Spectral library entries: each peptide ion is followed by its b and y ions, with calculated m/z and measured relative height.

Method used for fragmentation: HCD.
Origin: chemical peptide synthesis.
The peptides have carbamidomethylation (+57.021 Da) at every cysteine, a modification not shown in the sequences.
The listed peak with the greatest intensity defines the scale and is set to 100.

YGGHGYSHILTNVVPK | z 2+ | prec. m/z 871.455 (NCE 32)
147.113 12 y1
244.166 100 y2
343.234 9 y3
415.172 6 b4
430.178 4 b8++
472.194 6 b5
486.720 7 b9++
543.262 7 b10++
556.345 1 y5
593.786 7 b11++
635.257 6 b6
650.807 31 b12++
657.393 2 y6
700.341 29 b13++
722.289 3 b7
732.902 2 y13++
749.875 5 b14++
761.412 1 y14++
770.477 3 y7
859.348 7 b8
883.561 2 y8
972.432 13 b9
1020.620 2 y9
1085.516 7 b10
1107.652 3 y10
1186.564 2 b11
1270.715 2 y11
1300.607 6 b12
1327.737 3 y12
1399.675 11 b13
1498.744 19 b14

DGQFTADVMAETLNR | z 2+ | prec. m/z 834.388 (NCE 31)
173.056 19 b2
175.119 12 y1
289.162 11 y2
301.114 76 b3
402.246 9 y3
448.183 16 b4
503.294 31 y4
549.230 8 b5
620.267 5 b6
632.336 21 y5
703.373 44 y6
735.294 5 b7
834.414 100 y7
933.482 40 y8
965.403 1 b9
1048.509 57 y9
1119.546 62 y10
1220.594 65 y11
1367.662 32 y12

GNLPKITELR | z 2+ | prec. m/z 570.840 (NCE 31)
172.072 48 b2
175.119 7 y1
285.156 12 b3
288.203 26 y2
380.240 6 y6++
382.208 2 b4
417.246 2 y3
428.766 67 y7++
485.308 13 y8++
518.293 19 y4
542.330 2 y9++
623.388 3 b6
631.377 31 y5
759.472 16 y6
853.478 5 b8
856.525 100 y7
969.609 4 y8

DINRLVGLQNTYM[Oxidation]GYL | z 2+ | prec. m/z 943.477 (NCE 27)
132.102 2 y1
229.118 3 b2
295.165 9 y2
352.187 3 y3
499.222 11 y4
612.346 18 b5
612.838 11 b11++
662.285 13 y5
694.370 3 b12++
711.415 100 b6
763.333 4 y6
767.888 8 b13++
768.436 14 b7
796.398 6 b14++
877.376 7 y7
881.520 59 b8
1005.435 7 y8
1009.579 33 b9
1123.622 14 b10
1175.540 8 y10
1224.670 15 b11
1387.733 15 b12
1534.768 3 b13

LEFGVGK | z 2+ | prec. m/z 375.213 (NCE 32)
147.113 32 y1
204.134 100 y2
243.134 29 b2
254.150 1 y5++
303.203 27 y3
360.224 44 y4
507.293 70 y5
636.335 35 y6

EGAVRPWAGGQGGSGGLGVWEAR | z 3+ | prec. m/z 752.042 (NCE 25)
175.119 14 y1
246.156 11 y2
375.199 14 y3
513.278 21 b5
555.278 7 b11++
561.278 57 y4
573.289 18 y12++
583.789 25 b12++
612.299 14 b13++
637.318 14 y13++
655.815 21 b14++
660.346 18 y5
684.326 7 b15++
694.339 11 y15++
712.837 11 b16++
717.368 100 y6
769.379 18 b17++
796.410 7 b7
797.890 25 b18++
830.452 18 y7
867.447 7 b8
871.424 18 y18++
887.473 32 y8
924.469 7 b9
944.495 46 y9
949.474 14 y19++
981.490 21 b10
1031.527 25 y10
1034.527 7 y21++
1088.548 18 y11
1109.549 21 b11
1145.570 43 y12
1166.570 7 b12

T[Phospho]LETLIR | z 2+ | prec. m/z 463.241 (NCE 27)
175.119 9 y1
288.203 8 y2
295.105 2 b2
372.734 16 y6++
401.287 9 y3
424.148 1 b3
502.335 71 y4
631.377 100 y5
744.461 57 y6